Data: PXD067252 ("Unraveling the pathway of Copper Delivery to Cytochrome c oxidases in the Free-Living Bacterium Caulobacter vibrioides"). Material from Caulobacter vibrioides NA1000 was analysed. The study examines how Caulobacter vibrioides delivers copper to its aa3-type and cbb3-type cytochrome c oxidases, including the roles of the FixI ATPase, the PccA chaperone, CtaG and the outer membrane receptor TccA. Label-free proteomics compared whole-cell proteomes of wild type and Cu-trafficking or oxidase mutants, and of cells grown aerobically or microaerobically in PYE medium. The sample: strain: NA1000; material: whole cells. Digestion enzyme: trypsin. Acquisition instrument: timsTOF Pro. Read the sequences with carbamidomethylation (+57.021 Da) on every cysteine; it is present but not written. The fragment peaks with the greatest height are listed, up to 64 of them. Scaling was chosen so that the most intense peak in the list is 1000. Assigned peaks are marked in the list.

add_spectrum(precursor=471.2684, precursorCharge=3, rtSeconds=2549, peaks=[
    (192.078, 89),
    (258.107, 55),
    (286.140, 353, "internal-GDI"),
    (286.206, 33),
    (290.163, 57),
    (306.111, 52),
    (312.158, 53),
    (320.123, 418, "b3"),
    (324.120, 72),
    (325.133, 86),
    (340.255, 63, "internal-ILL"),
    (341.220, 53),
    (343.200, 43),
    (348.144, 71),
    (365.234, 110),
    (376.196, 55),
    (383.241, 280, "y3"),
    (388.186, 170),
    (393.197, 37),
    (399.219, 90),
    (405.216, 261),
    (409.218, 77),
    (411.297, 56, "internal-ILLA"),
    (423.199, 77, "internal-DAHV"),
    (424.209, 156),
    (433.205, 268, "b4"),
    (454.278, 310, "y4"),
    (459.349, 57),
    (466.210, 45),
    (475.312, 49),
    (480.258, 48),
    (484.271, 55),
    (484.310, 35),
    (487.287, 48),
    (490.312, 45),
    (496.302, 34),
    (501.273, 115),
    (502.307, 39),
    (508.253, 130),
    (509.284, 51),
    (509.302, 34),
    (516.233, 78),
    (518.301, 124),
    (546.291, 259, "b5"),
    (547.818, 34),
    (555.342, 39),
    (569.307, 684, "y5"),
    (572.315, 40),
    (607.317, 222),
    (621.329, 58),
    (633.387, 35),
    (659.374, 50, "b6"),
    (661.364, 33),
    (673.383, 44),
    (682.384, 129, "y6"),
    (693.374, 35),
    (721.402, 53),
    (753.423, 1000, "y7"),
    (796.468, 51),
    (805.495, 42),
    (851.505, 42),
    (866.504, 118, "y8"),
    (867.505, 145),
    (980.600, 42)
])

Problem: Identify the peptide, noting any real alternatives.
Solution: FGDILLALDAHVK (confidence 0.99)